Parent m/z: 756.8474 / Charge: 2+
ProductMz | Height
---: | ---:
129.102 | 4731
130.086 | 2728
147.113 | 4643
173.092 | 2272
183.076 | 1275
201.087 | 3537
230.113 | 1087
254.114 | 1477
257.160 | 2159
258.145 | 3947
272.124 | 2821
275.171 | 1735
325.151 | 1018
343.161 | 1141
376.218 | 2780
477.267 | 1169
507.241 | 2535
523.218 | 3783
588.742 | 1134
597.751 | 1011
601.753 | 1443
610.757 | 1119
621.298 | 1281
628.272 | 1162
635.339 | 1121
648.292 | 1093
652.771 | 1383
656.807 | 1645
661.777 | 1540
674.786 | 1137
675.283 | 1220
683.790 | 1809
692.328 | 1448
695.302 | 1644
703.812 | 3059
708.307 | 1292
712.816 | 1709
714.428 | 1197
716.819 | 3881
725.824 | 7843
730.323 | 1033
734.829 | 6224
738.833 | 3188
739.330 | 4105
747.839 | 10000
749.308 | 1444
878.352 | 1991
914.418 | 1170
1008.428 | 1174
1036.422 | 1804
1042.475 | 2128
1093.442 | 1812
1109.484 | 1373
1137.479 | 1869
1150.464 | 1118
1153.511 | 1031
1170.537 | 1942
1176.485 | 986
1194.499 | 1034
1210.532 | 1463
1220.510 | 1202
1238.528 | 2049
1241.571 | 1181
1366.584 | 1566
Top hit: EAAAQQQESATTQK, carrying a sodium ion in place of a proton (+21.982 Da) at an undetermined site [0.90]
Source protein: Rhodopsin (RHO, P02699); Position in protein: 232-245; Taxon: Bos taurus; Precursor neutral mass: 1511.680 Da
Assigned peaks: 147.113 is y1, 275.171 is y2, 376.218 is y3, 477.267 is y4, 635.339 is y6, 914.418 is y8, 1042.475 is y9, 1170.537 is y10, 1241.571 is y11, 656.807 is y12++, 692.328 is y13++, 201.087 is b2, 272.124 is b3, 343.161 is b4, 878.352 is b8, 1036.422 is b10, 1137.479 is b11, 1238.528 is b12, 1366.584 is b13, 129.102 is y1-H2O, 130.086 is y1-NH3, 257.160 is y2-H2O, 258.145 is y2-NH3, 1153.511 is y10-NH3, 648.292 is y12-NH3++, 183.076 is b2-H2O, 254.114 is b3-H2O, 325.151 is b4-H2O, 1220.510 is b12-H2O, 173.092 is a2, 1008.428 is a10, 1109.484 is a11, 1210.532 is a12, 747.839 is precursor-H2O++, 230.113 is internal-TQ

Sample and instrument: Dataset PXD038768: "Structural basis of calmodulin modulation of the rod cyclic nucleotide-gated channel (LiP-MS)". The sample comes from Bos taurus. Recorded for this sample: material: rod outer segment membranes. The protease here was trypsin. The peptide ions were fragmented by HCD; the mass spectrometer was Orbitrap Exploris 480.